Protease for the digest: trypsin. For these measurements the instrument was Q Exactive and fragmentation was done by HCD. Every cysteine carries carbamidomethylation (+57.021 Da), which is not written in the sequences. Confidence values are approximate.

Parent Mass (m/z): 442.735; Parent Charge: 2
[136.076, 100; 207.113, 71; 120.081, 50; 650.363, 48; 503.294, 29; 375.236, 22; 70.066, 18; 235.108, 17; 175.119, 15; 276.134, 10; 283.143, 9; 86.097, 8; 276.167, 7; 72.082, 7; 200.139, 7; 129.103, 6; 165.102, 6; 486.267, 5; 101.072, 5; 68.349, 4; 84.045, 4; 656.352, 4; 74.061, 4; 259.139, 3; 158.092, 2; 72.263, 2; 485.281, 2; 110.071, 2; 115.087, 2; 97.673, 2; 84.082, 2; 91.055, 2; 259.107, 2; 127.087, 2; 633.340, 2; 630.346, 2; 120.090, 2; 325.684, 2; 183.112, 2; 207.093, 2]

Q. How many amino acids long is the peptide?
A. Residues: 7.

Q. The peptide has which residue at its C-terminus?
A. Arginine [R].

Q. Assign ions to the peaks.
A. 175.119 [y1+ +R], 276.167 [y2+ +T], 375.236 [y3+ +V], 503.294 [y4+ +Q], 650.363 [y5+ +F], 325.684 [y5++], 235.108 [b2+ +AY], 158.092 [y1-NH3+], 259.139 [y2-NH3+], 485.281 [y4-H2O+], 486.267 [y4-NH3+], 633.340 [y5-NH3+], 207.113 [a2+], 276.134 [int(FQ)], 72.082 [Imm-V], 74.061 [Imm-T], 84.045 [Imm-Q-NH3], 101.072 [Imm-Q], 120.081 [Imm-F], 136.076 [Imm-Y]

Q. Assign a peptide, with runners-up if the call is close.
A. AYFQVTR [firm, 99%]

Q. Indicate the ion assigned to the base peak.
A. That's Imm-Y at m/z 136.076, in other words the immonium ion of tyrosine.

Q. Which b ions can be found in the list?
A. b2.

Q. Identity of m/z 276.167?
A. The m/z 276.167 peak is y2+, meaning the last 2 residues (TR), charge 1+.